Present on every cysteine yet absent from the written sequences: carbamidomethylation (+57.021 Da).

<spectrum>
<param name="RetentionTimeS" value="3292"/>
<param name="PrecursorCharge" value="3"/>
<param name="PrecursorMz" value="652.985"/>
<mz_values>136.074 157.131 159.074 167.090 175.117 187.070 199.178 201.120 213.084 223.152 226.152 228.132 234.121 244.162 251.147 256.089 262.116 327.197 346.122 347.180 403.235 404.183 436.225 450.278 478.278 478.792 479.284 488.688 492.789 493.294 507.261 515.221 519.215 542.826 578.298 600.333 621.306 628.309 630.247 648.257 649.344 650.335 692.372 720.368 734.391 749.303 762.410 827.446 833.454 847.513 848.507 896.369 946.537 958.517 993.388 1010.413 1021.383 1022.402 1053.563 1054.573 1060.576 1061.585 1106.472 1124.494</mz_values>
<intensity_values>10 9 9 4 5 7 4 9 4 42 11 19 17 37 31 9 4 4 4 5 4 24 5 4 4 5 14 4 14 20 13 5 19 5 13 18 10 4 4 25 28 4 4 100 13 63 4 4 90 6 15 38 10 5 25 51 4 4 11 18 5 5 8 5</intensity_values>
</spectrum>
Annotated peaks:
y2-H2O: 226.152
b2: 228.132
NF-CO internal: 234.121
y2: 244.162
NF internal: 262.116
AAAL internal: 327.197
TED internal: 346.122
b4: 436.225
b5: 507.261
y4: 519.215
b6: 578.298
y5-H2O: 630.247
y5: 648.257
a8: 692.372
b8: 720.368
y6: 749.303
b9: 833.454
y7: 896.369
b10: 946.537
y8-NH3: 993.388
y8: 1010.413
b11: 1060.576
b11 13C: 1061.585
y9-NH3: 1106.472
Candidates, best first:
* VQAHAAAALINFTEDCPK isolated at M+1 (confidence 90%)
Formula: C85H134N24O27S | Bonds covered: 12 of 17 | Protein: Importin-5 (IPO5, O00410) | Taxon: Homo sapiens | Observed mass: 1955.933 Da (M+1 peak) | Order taken from the database: V1-Q2, A3-H4, D15-C16, P17-K18

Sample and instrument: The sample derives from Homo sapiens. Experimental condition: strain: HCA2-hTert; material: primary fibroblasts; genotype: wild type; treatment: heavy SILAC labeling (13C6 Arg, 13C6 Lys); time: 4 days of labeling; medium: SILAC MEM with 15% dialyzed FBS; setting: confluent quiescent culture; fraction: 5. For digestion, trypsin was used. MS2 fragmentation method: HCD.